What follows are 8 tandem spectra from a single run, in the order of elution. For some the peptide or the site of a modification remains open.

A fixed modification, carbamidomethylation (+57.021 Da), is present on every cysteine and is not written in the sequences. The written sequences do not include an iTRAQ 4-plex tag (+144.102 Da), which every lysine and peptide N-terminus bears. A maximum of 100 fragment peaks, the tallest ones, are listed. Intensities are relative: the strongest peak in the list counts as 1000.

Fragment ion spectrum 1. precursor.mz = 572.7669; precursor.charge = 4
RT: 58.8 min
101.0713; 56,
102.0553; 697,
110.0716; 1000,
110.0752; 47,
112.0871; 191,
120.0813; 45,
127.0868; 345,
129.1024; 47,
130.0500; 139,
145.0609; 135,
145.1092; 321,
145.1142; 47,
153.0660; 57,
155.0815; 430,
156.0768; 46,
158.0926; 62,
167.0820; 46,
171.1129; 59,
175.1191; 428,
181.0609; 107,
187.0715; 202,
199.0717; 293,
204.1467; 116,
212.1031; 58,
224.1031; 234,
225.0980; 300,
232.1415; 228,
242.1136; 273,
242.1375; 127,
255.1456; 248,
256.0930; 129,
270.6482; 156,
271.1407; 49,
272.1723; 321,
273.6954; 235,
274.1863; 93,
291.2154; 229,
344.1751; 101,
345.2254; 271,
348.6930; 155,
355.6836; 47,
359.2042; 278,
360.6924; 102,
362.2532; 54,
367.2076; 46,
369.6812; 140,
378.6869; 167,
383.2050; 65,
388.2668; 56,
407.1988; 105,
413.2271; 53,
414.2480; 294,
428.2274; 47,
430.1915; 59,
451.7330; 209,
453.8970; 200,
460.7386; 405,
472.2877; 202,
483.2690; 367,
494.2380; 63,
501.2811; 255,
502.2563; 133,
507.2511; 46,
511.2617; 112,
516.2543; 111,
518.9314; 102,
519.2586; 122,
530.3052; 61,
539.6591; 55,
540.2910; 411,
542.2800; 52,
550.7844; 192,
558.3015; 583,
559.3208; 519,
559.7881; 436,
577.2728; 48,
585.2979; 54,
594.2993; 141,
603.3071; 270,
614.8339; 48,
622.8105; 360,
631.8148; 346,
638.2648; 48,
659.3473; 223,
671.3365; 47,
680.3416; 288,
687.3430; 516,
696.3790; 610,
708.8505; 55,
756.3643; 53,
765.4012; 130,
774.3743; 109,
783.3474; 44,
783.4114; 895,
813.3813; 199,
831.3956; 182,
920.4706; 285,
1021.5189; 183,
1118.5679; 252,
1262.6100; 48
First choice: SLS[Phospho]SGESGPGSPTHSHSLSPR
Reliability: probable
Other possibilities: SLSS[Phospho]GESGPGSPTHSHSLSPR (outside chance)
Localization is not certain.
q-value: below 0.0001; Organism: Mus musculus; Residues the ladder does not order: S3-S7
Matched peaks under the best match: 102.0553 (immonium E); 110.0716 (immonium H); 112.0871 (immonium R-NH3); 127.0868 (GP-CO internal); 145.0609 (SG internal); 145.1092 (tag ion); 155.0815 (GP internal); 158.0926 (y(1)-NH3); 175.1191 (y(1)); 187.0715 (GE internal); 204.1467 (a(1)); 212.1031 (GPG internal); 224.1031 (SGP-H2O internal); 225.0980 (HS internal); 232.1415 (b(1)); 242.1136 (SGP internal); 255.1456 (y(2)-NH3); 272.1723 (y(2)); 345.2254 (b(2)); 348.6930 (y(6)++); 359.2042 (y(3)); 383.2050 (y(7)-H2O++); 414.2480 (b(3)-H3PO4); 451.7330 (y(8)-H2O++); 453.8970 (y(13)+++); 460.7386 (y(8)++); 472.2877 (y(4)); 501.2811 (b(4)-H3PO4); 502.2563 (y(9)-H2O++); 511.2617 (y(9)++); 550.7844 (y(10)-H2O++); 558.3015 (b(5)-H3PO4); 559.3208 (y(5)); 559.7881 (y(10)++); 577.2728 (PGSPTH internal); 594.2993 (y(11)-H2O++); 603.3071 (y(11)++); 622.8105 (y(12)-H2O++); 631.8148 (y(12)++); 638.2648 (b(5)-H2O); 671.3365 (y(13)-H2O++); 680.3416 (y(13)++); 687.3430 (b(6)-H3PO4); 696.3790 (y(6)); 708.8505 (y(14)++); 765.4012 (y(7)-H2O); 774.3743 (b(7)-H3PO4); 783.4114 (y(7)); 831.3956 (b(8)-H3PO4); 920.4706 (y(8)); 1021.5189 (y(9)); 1118.5679 (y(10))

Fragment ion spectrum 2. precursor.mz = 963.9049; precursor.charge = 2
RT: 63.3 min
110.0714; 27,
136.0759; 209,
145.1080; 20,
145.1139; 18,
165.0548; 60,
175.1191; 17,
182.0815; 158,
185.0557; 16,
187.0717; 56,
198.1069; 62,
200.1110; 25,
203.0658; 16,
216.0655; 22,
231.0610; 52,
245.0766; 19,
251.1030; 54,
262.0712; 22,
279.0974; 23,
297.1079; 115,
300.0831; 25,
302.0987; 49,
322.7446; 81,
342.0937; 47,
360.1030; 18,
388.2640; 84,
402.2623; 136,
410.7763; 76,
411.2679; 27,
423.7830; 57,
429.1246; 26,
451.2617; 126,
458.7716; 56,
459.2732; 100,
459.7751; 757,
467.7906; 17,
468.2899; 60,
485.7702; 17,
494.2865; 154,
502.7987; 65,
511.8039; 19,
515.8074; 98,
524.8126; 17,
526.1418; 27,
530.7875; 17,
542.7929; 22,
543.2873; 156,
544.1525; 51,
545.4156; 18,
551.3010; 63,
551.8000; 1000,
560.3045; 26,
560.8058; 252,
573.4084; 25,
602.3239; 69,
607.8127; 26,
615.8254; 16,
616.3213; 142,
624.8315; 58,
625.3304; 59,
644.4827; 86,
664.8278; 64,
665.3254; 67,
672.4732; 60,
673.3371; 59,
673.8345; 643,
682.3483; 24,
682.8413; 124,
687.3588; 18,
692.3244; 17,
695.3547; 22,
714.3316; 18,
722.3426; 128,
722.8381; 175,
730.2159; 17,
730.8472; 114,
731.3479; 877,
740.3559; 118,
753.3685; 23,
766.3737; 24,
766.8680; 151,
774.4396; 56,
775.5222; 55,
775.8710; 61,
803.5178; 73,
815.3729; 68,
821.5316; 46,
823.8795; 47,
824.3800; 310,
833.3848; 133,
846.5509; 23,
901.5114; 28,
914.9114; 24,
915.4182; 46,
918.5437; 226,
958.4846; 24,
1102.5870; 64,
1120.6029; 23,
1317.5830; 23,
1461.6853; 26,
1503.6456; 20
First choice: RKVMDS[Phospho]DEDDADY
Reliability: secure
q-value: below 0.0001; Organism: Mus musculus; Residues the ladder does not order: R1-K2, S6-A11
Matched peaks: 136.0759 (immonium Y); 145.1080 (tag ion); 182.0815 (y(1)); 187.0717 (DA internal); 203.0658 (DD-CO internal); 231.0610 (DD internal); 245.0766 (DE internal); 279.0974 (y(2)-H2O); 297.1079 (y(2)); 302.0987 (DDA internal); 342.0937 (DED-H2O internal); 360.1030 (DED internal); 494.2865 (b(6)-H3PO4++); 545.4156 (a(2)); 551.8000 (b(7)-H3PO4++); 573.4084 (b(2)); 616.3213 (b(8)-H3PO4++); 644.4827 (a(3)); 672.4732 (b(3)); 673.8345 (b(9)-H3PO4++); 731.3479 (b(10)-H3PO4++); 766.8680 (b(11)-H3PO4++); 775.5222 (a(4)); 803.5178 (b(4)); 824.3800 (b(12)-H3PO4++); 901.5114 (b(5)-NH3); 914.9114 (precursor-H3PO4++); 915.4182 (precursor-H3PO4++ iso1); 918.5437 (b(5)); 1102.5870 (b(7)-H3PO4); 1461.6853 (b(10)-H3PO4)

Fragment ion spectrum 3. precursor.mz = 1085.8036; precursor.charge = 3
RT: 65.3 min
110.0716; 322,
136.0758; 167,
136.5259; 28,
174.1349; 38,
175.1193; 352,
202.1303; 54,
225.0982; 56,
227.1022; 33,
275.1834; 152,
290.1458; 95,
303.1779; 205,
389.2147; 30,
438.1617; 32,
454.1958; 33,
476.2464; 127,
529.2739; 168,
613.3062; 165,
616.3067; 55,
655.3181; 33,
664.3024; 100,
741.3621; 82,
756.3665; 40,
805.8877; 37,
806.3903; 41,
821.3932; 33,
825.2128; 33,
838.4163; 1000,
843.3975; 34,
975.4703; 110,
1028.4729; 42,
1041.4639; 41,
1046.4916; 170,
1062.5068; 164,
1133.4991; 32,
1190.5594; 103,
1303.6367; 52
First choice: GTPESGTSGQSS[Phospho]DTESGYLQSHPQHSVDR
Reliability: outside chance
Other possibilities: GTPESGTS[Phospho]GQSSDTESGYLQSHPQHSVDR (outside chance); GTPESGT[Phospho]SGQSSDTESGYLQSHPQHSVDR (outside chance); GTPESGTSGQS[Phospho]SDTESGYLQSHPQHSVDR (outside chance)
Localization is not certain.
Organism: Mus musculus
Matched peaks under the best match: 110.0716 (immonium H); 136.0758 (immonium Y); 174.1349 (a(1)); 175.1193 (y(1)); 202.1303 (b(1)); 225.0982 (SH internal); 227.1022 (PE internal); 275.1834 (a(2)); 290.1458 (y(2)); 303.1779 (b(2)); 389.2147 (y(3)); 476.2464 (y(4)); 529.2739 (b(4)); 613.3062 (y(5)); 616.3067 (b(5)); 655.3181 (b(6)-H2O); 664.3024 (PQHSVD internal); 741.3621 (y(6)); 756.3665 (b(7)-H2O); 805.8877 (y(14)++); 806.3903 (y(14)++ iso1); 821.3932 (y(7)-NH3); 838.4163 (y(7)); 843.3975 (b(8)-H2O); 975.4703 (y(8)); 1028.4729 (b(10)-H2O); 1046.4916 (b(10)); 1062.5068 (y(9)); 1190.5594 (y(10)); 1303.6367 (y(11))

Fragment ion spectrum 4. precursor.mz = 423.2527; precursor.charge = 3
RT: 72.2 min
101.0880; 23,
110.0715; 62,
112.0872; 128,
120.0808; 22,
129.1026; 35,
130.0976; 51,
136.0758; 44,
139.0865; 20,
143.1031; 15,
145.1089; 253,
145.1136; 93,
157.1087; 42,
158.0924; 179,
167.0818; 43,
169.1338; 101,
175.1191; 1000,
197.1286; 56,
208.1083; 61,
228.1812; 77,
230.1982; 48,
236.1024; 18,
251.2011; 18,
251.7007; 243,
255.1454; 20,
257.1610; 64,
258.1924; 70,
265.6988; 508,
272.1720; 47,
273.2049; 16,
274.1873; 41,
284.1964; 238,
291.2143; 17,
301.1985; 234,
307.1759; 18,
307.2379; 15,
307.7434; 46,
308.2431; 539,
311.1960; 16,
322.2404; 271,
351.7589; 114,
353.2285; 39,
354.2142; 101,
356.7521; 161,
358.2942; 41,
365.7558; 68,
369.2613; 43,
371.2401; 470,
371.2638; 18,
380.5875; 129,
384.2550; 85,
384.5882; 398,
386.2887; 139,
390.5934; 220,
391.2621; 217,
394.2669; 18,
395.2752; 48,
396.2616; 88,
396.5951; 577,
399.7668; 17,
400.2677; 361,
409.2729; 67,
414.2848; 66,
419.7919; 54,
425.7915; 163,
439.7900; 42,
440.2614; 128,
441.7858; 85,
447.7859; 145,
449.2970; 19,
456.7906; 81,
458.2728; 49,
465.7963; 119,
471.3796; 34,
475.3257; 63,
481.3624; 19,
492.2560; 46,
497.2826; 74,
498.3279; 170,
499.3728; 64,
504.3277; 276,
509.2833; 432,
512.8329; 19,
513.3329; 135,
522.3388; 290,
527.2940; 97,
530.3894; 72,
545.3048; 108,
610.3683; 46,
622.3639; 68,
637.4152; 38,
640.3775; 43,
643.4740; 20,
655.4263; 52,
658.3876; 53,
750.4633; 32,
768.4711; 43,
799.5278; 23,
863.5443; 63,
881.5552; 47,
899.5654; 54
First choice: LKISS[Phospho]PVR
Reliability: uncertain
Other possibilities: LKIS[Phospho]SPVR (uncertain)
Localization is not certain.
Organism: Mus musculus
Matched peaks under the best match: 112.0872 (immonium R-NH3); 145.1089 (tag ion); 157.1087 (y(1)-H2O); 158.0924 (y(1)-NH3); 175.1191 (y(1)); 230.1982 (a(1)); 257.1610 (y(2)-NH3); 258.1924 (b(1)); 265.6988 (b(2)++); 274.1873 (y(2)); 322.2404 (b(3)++); 353.2285 (y(3)-H2O); 354.2142 (y(3)-NH3); 356.7521 (b(4)-H2O++); 365.7558 (b(4)++); 371.2401 (y(3)); 390.5934 (precursor-H3PO4+++); 400.2677 (b(5)-H3PO4++); 440.2614 (y(4)-H3PO4); 456.7906 (y(7)-H3PO4++); 498.3279 (b(7)-H3PO4++); 527.2940 (y(5)-H3PO4); 530.3894 (b(2)); 640.3775 (y(6)-H3PO4); 643.4740 (b(3)); 799.5278 (b(5)-H3PO4)

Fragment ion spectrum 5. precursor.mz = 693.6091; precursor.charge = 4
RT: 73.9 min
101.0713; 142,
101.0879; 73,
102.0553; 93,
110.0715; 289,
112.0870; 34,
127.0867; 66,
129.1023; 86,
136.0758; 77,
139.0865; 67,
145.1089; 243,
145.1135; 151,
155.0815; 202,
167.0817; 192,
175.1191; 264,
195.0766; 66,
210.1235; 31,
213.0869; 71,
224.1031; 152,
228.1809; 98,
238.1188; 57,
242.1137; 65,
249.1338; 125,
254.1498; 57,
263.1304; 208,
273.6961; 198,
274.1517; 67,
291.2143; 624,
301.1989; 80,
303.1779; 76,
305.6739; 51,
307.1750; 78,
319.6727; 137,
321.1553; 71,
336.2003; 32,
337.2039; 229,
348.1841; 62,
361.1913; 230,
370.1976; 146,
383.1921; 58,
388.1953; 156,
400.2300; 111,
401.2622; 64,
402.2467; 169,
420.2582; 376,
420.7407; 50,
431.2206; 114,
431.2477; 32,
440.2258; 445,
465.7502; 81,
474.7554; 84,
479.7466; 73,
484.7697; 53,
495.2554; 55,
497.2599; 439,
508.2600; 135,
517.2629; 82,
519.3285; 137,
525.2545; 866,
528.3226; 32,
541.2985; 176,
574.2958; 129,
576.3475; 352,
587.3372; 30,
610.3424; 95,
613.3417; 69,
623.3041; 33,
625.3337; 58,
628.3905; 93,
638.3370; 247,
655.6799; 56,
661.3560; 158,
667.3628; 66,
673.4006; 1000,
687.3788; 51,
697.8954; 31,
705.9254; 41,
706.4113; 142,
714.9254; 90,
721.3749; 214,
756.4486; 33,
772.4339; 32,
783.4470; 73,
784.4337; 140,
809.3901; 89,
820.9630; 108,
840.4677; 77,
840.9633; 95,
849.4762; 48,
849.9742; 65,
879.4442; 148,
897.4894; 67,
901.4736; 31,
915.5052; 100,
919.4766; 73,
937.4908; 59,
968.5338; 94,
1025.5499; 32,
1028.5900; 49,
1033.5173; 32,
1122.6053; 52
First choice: ENHLTAS[Phospho]PGPDQKLNQPGVEK
Reliability: probable
Other possibilities: ENHLT[Phospho]ASPGPDQKLNQPGVEK (outside chance)
Localization is not certain.
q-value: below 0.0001; Organism: Mus musculus; Residues the ladder does not order: A6-P8, Q12-K13, N15-Q16
Matched peaks under the best match: 101.0713 (immonium Q); 102.0553 (immonium E); 110.0715 (immonium H); 127.0867 (PG-CO internal); 145.1089 (tag ion); 155.0815 (PG internal); 213.0869 (PD internal); 254.1498 (PGV internal); 263.1304 (b(3)++); 274.1517 (b(1)); 291.2143 (y(1)); 319.6727 (b(4)++); 337.2039 (y(5)++); 361.1913 (b(5)-H2O++); 370.1976 (b(5)++); 383.1921 (PGVE internal); 388.1953 (b(2)); 401.2622 (QK internal); 402.2467 (y(2)-H2O); 420.2582 (y(2)); 440.2258 (b(7)-H3PO4++); 497.2599 (a(3)); 517.2629 (b(9)-H3PO4++); 519.3285 (y(3)); 525.2545 (b(3)); 576.3475 (y(4)); 610.3424 (a(4)); 613.3417 (PDQK internal); 623.3041 (b(11)-H3PO4++); 628.3905 (QKLN internal); 638.3370 (b(4)); 673.4006 (y(5)); 705.9254 (y(10)-H2O++); 706.4113 (y(10)-NH3++); 714.9254 (y(10)++); 721.3749 (b(5)-H2O); 772.4339 (y(11)++); 783.4470 (y(6)-H2O); 784.4337 (y(6)-NH3); 820.9630 (y(12)++); 840.4677 (y(13)-H2O++); 840.9633 (y(13)-NH3++); 849.4762 (y(13)++); 849.9742 (y(13)++ iso1); 879.4442 (b(7)-H3PO4); 897.4894 (y(7)-H2O); 915.5052 (y(7)); 1028.5900 (y(8)); 1033.5173 (b(9)-H3PO4)

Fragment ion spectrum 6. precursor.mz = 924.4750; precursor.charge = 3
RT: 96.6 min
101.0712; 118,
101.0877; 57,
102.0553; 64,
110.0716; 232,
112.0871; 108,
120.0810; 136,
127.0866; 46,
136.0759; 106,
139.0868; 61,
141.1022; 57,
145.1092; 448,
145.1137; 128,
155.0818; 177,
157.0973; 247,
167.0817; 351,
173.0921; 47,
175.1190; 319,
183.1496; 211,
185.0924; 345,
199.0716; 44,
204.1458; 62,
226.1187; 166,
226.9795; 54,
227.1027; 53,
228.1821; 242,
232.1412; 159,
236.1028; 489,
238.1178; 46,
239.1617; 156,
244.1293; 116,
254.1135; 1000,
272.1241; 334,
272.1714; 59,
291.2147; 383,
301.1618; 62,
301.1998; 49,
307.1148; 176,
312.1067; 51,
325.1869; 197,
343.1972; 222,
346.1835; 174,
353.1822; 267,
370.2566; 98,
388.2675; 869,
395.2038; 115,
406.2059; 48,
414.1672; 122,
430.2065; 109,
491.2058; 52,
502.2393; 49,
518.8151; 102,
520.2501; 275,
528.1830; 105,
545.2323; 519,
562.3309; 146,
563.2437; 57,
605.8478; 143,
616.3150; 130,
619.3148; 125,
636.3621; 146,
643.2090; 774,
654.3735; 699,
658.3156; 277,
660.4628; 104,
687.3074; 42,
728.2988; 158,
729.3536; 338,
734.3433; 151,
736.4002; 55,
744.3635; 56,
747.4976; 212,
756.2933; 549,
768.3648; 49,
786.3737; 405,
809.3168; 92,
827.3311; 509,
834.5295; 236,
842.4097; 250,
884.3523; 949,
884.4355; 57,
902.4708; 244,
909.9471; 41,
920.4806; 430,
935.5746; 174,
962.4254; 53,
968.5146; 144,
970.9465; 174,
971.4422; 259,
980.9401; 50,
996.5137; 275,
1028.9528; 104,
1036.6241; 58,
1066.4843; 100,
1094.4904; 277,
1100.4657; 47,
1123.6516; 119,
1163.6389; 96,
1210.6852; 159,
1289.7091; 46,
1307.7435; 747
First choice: SS[Phospho]EDLAGPLPSSVPSSTTSSKPK
Reliability: probable
Other possibilities: S[Phospho]SEDLAGPLPSSVPSSTTSSKPK (outside chance)
Localization is not certain.
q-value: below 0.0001; Organism: Mus musculus; Residues the ladder does not order: S2-E3, P8-L9, P10-V13
Matched peaks under the best match: 102.0553 (immonium E); 127.0866 (GP-CO internal); 145.1092 (tag ion); 155.0818 (GP internal); 157.0973 (PS-CO internal); 167.0817 (PS-H2O internal); 185.0924 (PS internal); 204.1458 (a(1)); 226.1187 (AGP internal); 232.1412 (b(1)); 254.1135 (PSS-H2O internal); 272.1241 (PSS internal); 291.2147 (y(1)); 301.1618 (b(2)-H3PO4); 370.2566 (y(2)-H2O); 388.2675 (y(2)); 430.2065 (b(3)-H3PO4); 518.8151 (y(7)++); 528.1830 (b(3)); 545.2323 (b(4)-H3PO4); 562.3309 (y(8)++); 605.8478 (y(9)++); 643.2090 (b(4)); 654.3735 (y(10)++); 658.3156 (b(5)-H3PO4); 660.4628 (y(3)); 728.2988 (a(5)); 729.3536 (b(6)-H3PO4); 747.4976 (y(4)); 756.2933 (b(5)); 786.3737 (b(7)-H3PO4); 809.3168 (b(6)-H2O); 827.3311 (b(6)); 834.5295 (y(5)); 884.3523 (b(7)); 935.5746 (y(6)); 996.5137 (b(9)-H3PO4); 1036.6241 (y(7)); 1094.4904 (b(9)); 1123.6516 (y(8)); 1210.6852 (y(9)); 1307.7435 (y(10))

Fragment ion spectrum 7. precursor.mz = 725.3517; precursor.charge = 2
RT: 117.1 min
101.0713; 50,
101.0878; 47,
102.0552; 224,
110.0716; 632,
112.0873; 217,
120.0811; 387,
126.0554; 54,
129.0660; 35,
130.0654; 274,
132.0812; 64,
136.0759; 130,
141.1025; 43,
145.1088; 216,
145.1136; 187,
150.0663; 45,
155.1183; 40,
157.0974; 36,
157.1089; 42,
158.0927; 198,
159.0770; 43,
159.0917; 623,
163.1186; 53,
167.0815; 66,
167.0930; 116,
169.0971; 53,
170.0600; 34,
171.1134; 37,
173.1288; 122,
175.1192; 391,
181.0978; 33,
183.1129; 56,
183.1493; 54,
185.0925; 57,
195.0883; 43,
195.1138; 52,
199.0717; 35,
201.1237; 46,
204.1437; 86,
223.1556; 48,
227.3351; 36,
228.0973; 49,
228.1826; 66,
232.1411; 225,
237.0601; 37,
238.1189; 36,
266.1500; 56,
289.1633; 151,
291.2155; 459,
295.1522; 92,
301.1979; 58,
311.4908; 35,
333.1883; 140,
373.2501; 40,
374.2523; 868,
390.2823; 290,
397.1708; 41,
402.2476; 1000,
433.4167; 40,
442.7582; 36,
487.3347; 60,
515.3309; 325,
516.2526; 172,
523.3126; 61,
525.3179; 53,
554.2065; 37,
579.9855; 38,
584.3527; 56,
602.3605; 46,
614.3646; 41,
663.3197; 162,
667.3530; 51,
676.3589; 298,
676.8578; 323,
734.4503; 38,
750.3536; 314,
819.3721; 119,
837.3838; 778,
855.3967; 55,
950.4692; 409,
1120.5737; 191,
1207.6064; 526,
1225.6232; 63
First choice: SGLLSSFGGS[Phospho]TGR
Reliability: probable
Organism: Mus musculus; Residues the ladder does not order: S6-S10, T11-G12
Matched peaks: 112.0873 (immonium R-NH3); 120.0811 (immonium F); 145.1088 (tag ion); 157.1089 (y(1)-H2O); 158.0927 (y(1)-NH3); 159.0770 (TG internal); 171.1134 (GL internal); 173.1288 (LS-CO internal); 175.1192 (y(1)); 183.1129 (LS-H2O internal); 201.1237 (LS internal); 204.1437 (a(1)); 232.1411 (b(1)); 289.1633 (b(2)); 333.1883 (y(3)); 374.2523 (a(3)); 402.2476 (b(3)); 487.3347 (a(4)); 515.3309 (b(4)); 516.2526 (y(6)-H3PO4); 584.3527 (b(5)-H2O); 602.3605 (b(5)); 663.3197 (y(7)-H3PO4); 676.3589 (precursor-H3PO4++); 676.8578 (precursor-H3PO4++ iso1); 750.3536 (y(8)-H3PO4); 837.3838 (y(9)-H3PO4); 950.4692 (y(10)-H3PO4); 1120.5737 (b(11)-H3PO4)

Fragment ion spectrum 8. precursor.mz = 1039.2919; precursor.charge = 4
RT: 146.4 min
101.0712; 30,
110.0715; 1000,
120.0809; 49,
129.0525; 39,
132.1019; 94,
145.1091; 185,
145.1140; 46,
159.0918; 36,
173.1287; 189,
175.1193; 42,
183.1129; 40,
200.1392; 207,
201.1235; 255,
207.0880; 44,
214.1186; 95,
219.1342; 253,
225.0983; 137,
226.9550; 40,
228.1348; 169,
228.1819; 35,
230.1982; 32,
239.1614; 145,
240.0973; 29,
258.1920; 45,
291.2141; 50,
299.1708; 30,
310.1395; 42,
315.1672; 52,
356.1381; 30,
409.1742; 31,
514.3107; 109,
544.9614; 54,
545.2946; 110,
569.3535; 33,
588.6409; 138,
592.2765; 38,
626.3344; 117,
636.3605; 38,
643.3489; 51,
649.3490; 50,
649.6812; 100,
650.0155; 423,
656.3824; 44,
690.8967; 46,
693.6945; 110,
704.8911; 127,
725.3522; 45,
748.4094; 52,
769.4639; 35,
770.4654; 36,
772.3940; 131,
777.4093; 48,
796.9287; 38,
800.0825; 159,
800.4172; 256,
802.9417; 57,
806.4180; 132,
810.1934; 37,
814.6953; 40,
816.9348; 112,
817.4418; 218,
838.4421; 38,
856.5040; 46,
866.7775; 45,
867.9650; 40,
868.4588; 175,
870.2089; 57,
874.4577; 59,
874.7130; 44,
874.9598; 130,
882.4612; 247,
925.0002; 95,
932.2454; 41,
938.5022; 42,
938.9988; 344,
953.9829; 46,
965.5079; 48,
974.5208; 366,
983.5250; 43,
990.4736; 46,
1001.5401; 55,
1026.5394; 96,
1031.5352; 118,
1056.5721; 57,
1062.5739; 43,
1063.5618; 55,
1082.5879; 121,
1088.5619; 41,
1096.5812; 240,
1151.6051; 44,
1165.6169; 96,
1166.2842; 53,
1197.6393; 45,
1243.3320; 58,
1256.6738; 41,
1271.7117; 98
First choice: LQQEELNKHSHMIAMIHSLSGGKIS[Phospho]PETVNLSI
Reliability: favoured
Other possibilities: LQQEELNKHSHMIAMIHSLSGGKISPET[Phospho]VNLSI (outside chance); LQQEELNKHSHMIAMIHSLS[Phospho]GGKISPETVNLSI (outside chance); LQQEELNKHSHMIAMIHS[Phospho]LSGGKISPETVNLSI (outside chance)
Localization is not certain.
Organism: Mus musculus
Matched peaks under the best match: 101.0712 (immonium Q); 110.0715 (immonium H); 132.1019 (y(1)); 145.1091 (tag ion); 200.1392 (LN-CO internal); 201.1235 (y(2)-H2O); 207.0880 (HS-H2O internal); 214.1186 (VN internal); 219.1342 (y(2)); 225.0983 (HS internal); 228.1348 (LN internal); 230.1982 (a(1)); 258.1920 (b(1)); 315.1672 (TVN internal); 356.1381 (SHM internal); 514.3107 (b(3)); 544.9614 (b(11)+++); 588.6409 (b(12)+++); 626.3344 (b(13)+++); 636.3605 (b(8)++); 643.3489 (b(4)); 650.0155 (b(14)+++); 693.6945 (b(15)+++); 704.8911 (b(9)++); 748.4094 (b(10)++); 772.3940 (b(5)); 816.9348 (b(11)++); 817.4418 (b(11)++ iso1); 868.4588 (b(6)-NH3); 882.4612 (b(12)++); 938.9988 (b(13)++); 965.5079 (b(14)-H2O++); 974.5208 (b(14)++); 1001.5401 (b(23)+++); 1031.5352 (b(15)-NH3++); 1096.5812 (b(16)++); 1271.7117 (b(8))

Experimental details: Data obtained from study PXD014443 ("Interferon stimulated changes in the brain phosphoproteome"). In terms of species, the sample is from Mus musculus. Experimental condition: material: primary astrocytes; extract: singly phosphorylated peptides; fraction: 2. Protease used: trypsin. Recorded on Q Exactive.